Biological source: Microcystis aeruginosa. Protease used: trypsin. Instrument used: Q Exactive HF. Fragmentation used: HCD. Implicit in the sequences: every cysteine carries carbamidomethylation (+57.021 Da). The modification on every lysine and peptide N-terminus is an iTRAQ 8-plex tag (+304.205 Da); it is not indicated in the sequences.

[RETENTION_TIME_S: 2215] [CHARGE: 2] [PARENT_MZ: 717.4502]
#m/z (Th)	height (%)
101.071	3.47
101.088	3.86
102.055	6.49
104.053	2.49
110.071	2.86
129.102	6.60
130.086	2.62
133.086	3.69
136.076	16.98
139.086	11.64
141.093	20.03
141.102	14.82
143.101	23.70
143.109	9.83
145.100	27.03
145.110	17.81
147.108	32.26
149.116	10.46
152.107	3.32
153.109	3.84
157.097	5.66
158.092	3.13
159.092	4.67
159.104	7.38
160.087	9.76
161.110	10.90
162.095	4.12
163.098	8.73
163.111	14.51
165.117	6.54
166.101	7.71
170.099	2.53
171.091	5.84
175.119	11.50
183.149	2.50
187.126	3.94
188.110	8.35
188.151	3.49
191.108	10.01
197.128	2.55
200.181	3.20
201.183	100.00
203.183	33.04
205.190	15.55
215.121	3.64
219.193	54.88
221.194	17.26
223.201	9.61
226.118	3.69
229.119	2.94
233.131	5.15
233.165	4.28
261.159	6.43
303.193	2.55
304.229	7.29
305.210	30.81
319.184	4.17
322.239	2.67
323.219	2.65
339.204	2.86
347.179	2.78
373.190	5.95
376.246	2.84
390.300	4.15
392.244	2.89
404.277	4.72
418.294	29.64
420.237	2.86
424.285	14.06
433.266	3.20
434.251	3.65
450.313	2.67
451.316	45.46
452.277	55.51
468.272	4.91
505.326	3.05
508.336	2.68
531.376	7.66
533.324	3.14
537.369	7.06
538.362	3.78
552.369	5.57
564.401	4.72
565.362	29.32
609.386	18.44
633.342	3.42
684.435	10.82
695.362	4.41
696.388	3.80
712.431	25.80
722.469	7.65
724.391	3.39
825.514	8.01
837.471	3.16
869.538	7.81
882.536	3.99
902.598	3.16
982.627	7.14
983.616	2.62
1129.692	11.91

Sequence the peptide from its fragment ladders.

Neutral precursor mass: 1432.886 Da, from m/z 717.4502 at charge 2+.

Reading the y ions from the C-terminus, with water plus a proton (19.018) as the start:
y1 451.316: +432.298 = K(+304.21)
y2 552.369: +101.053 = T
y3 609.386: +57.017 = G
y4 722.469: +113.083 = L/I
y5 869.538: +147.069 = F
y6 982.627: +113.089 = L/I
Gap from the last y ion to MH+: 451.27 = F with the terminal +304.21

Take a proton (1.007) as the start and read the b series from the N-terminus:
b1 452.277: +451.270 = F with the terminal +304.21
b2 565.362: +113.085 = L/I
b3 712.431: +147.069 = F
b4 825.514: +113.083 = L/I
b5 882.536: +57.022 = G
Difference between MH+ less water and the last b ion: 533.35 = a gap that could be K(+304.21) + T

Spectrum assigned to FLFIGTK (calc. 1432.890 Da). Telling L from I takes more than these masses.

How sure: 0.99
Peak identities: y1 = 451.316 | y2 = 552.369 | y3 = 609.386 | y4 = 722.469 | y5 = 869.538 | y6 = 982.627 | b1 = 452.277 | b2 = 565.362 | b3 = 712.431 | b4 = 825.514 | b5 = 882.536 | a1 = 424.285 | a2 = 537.369 | a3 = 684.435 | cleaved tag = 305.210